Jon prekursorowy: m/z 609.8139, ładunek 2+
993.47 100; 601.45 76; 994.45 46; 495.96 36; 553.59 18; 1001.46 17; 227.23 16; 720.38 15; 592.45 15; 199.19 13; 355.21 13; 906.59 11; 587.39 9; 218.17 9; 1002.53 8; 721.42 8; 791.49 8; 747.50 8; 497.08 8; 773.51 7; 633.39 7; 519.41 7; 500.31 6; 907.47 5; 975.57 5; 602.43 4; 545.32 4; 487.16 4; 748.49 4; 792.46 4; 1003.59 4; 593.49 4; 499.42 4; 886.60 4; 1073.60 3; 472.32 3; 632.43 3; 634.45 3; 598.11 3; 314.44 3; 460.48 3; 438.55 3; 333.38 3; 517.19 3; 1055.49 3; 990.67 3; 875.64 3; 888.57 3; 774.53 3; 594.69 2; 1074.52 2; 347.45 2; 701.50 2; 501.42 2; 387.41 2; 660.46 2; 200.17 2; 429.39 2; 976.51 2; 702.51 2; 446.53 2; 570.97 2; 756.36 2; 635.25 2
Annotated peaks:
y2: 218.17
y3: 333.38
y6: 632.43
y7: 747.50
y8: 875.64
y9: 990.67
y9 2+: 495.96
y10 2+: 553.59
b4: 472.32
b5: 587.39
b7: 773.51
b8: 886.60
b9: 1001.46
b7-NH3: 756.36
b10-NH3: 1055.49
y7 isotope: 748.49
b7 isotope: 774.53
b9 isotope: 1002.53
Candidate: IDDKDSVIDAK
How sure: 0.99
Molecular formula: C51H87N13O21; Theoretical neutral mass: 1217.6139 Da; Bond coverage: 8 of 10; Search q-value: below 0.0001; Neutral mass: 1217.613 Da; Order taken from the database: S6-V7, A10-K11

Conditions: The study's record names Bathymodiolus thermophilus and Bathymodiolus azoricus. Sample details: material: gill tissue. Peptides were produced with trypsin as the protease. Fragment masses are of low resolution, good to about 0.5 m/z.